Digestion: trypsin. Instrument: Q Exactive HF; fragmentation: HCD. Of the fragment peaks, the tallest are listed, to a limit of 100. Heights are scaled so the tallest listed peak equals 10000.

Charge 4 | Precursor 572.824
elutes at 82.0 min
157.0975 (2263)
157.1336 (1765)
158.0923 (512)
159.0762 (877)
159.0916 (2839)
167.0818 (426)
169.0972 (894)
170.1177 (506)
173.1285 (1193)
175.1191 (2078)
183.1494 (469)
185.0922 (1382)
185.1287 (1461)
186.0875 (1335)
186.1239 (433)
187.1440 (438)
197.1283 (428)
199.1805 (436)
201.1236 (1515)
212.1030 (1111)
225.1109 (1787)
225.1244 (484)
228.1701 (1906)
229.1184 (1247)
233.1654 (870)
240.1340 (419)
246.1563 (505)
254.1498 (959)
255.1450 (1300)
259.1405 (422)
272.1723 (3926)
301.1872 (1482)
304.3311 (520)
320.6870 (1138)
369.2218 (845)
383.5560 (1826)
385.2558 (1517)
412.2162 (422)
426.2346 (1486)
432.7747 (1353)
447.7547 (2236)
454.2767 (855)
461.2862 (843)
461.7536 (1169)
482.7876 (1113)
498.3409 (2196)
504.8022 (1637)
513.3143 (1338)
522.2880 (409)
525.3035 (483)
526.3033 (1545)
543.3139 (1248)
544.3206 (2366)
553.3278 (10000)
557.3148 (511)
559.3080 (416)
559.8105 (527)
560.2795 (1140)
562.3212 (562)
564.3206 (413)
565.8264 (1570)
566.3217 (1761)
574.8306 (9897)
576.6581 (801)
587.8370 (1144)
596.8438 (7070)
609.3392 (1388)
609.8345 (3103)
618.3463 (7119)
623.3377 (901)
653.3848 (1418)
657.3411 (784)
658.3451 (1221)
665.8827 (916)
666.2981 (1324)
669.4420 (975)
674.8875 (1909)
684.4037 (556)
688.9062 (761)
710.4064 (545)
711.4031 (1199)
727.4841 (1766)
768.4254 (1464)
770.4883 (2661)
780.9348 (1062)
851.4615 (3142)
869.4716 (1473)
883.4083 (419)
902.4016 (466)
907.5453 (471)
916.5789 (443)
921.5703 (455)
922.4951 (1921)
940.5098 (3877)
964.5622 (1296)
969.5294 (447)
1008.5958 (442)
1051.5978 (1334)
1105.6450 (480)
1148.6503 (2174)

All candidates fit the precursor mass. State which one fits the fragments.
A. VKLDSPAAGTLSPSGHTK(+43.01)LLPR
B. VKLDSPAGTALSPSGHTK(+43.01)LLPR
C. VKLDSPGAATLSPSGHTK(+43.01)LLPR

B

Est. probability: 0.90
Labelled peaks: 175.1191: y1+ | 272.1723: y2+ | 385.2558: y3+ | 498.3409: y4+ | 669.4420: y5+ | 770.4883: y6+ | 907.5453: y7+ | 454.2767: y7++ | 964.5622: y8+ | 482.7876: y8++ | 1051.5978: y9+ | 526.3033: y9++ | 1148.6503: y10+ | 574.8306: y10++ | 383.5560: y10+++ | 618.3463: y11++ | 674.8875: y12++ | 710.4064: y13++ | 228.1701: b2+ | 543.3139: b5+ | 320.6870: b6++ | 711.4031: b7+ | 768.4254: b8+ | 869.4716: b9+ | 940.5098: b10+ | 158.0923: y1-NH3+ | 255.1450: y2-NH3+ | 565.8264: y10-H2O++ | 566.3217: y10-NH3++ | 609.3392: y11-H2O++ | 609.8345: y11-NH3++ | 665.8827: y12-H2O++ | 780.9348: y15-NH3++ | 525.3035: b5-H2O+ | 623.3377: b6-NH3+ | 851.4615: b9-H2O+ | 426.2346: b9-H2O++ | 922.4951: b10-H2O+ | 461.7536: b10-H2O++ | 157.0975: internal SP-CO | 157.1336: internal AL-CO | 159.0762: internal GT | 167.0818: internal SP-H2O | 169.0972: internal PA | 173.1285: internal LS-CO | 185.0922: internal SP | 185.1287: internal AL | 201.1236: internal LS | 229.1184: internal LD